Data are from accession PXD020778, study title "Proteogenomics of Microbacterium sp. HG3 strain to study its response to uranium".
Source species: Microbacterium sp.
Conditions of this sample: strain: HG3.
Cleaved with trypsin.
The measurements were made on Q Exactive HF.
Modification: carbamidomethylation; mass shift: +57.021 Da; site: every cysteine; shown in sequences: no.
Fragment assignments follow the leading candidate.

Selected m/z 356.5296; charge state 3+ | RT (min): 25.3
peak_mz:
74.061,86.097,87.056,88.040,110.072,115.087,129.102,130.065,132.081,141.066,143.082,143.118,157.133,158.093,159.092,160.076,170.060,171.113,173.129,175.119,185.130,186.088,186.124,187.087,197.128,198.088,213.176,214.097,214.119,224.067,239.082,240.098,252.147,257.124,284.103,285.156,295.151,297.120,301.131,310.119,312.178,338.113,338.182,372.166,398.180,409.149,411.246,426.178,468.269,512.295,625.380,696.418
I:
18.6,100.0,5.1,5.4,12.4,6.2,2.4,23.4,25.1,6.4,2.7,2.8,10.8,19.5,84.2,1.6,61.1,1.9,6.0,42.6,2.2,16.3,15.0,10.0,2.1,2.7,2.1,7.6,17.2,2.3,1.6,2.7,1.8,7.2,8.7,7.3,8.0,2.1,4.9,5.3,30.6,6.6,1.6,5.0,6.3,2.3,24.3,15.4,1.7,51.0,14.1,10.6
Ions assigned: 175.12: y1 +R, 312.18: y2 +H, 411.25: y3 +V, 512.30: y4 +T, 625.38: y5 +I, 696.42: y6 +A, 301.13: b2 +WN, 372.17: b3 +A, 158.09: y1-NH3, 295.15: y2-NH3, 284.10: b2-NH3, 426.18: b4-NH3, 115.09: int AA-CO, 143.08: int AA, 157.13: int AI-CO, 185.13: int AI, 186.09: int NA, 257.12: int NAA, 338.18: int TVH, 74.06: immonium T, 86.10: immonium L/I, 87.06: immonium N, 110.07: immonium H, 159.09: immonium W
First choice: WNAAITVHR (confidence 99%)
Elemental formula: C48H74N16O12
Theoretical neutral mass: 1066.5672 Da
Precursor error: -0.2 ppm
Share of listed intensity explained: 68%
Cleavages seen: 7 of 8
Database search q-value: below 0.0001
Precursor neutral mass: 1066.567 Da
Residues whose order the peaks leave open: W1-N2